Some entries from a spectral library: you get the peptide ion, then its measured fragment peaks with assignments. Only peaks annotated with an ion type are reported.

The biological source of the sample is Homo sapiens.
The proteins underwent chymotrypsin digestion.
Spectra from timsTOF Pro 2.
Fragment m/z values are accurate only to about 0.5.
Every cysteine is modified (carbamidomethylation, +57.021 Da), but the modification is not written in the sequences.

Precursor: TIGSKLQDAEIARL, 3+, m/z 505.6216
  472.35[13] = y4+
  578.86[16] = y10++ or b11++
  601.39[17] = y5+
  602.39[5] = y5+ isotope
  641.88[8] = y12-H2O++
  650.88[100] = y12++
  672.42[17] = y6+
  673.42[4] = y6+ isotope
  707.42[9] = y13++
  787.44[26] = y7+
  788.44[6] = y7+ isotope
  915.49[26] = y8+
  916.49[12] = y8+ isotope
  1028.57[11] = y9+
  1029.56[7] = y9+ isotope
P(correct): 0.99

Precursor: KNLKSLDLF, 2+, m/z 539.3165
  279.20[32] = y2+
  356.26[28] = b3+
  400.27[26] = b7++
  456.81[61] = b8++
  484.35[17] = b4+
  684.46[39] = b6+
  781.47[23] = b7-H2O+
  782.45[40] = b7-NH3+
  783.46[12] = b7-NH3+ isotope
  799.48[100] = b7+
  800.48[52] = b7+ isotope
  835.49[28] = y7+
  895.53[21] = b8-NH3+
  912.55[52] = b8+
  913.56[33] = b8+ isotope
  949.53[43] = y8+
  950.53[20] = y8+ isotope
P(correct): 0.99

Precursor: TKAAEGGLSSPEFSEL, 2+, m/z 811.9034
  348.21[38] = y3+
  495.28[52] = y4+
  501.29[52] = b5+
  624.33[37] = y5+
  638.34[31] = b13++
  681.84[84] = b14++
  721.36[100] = y6+
  728.41[66] = b8+
  746.36[84] = b15++
  802.90[40] = parent-H2O++
  815.43[33] = b9+
  902.46[87] = b10+
  903.46[44] = b10+ isotope
  1275.60[27] = b13+
  1322.65[65] = y13+
P(correct): 0.90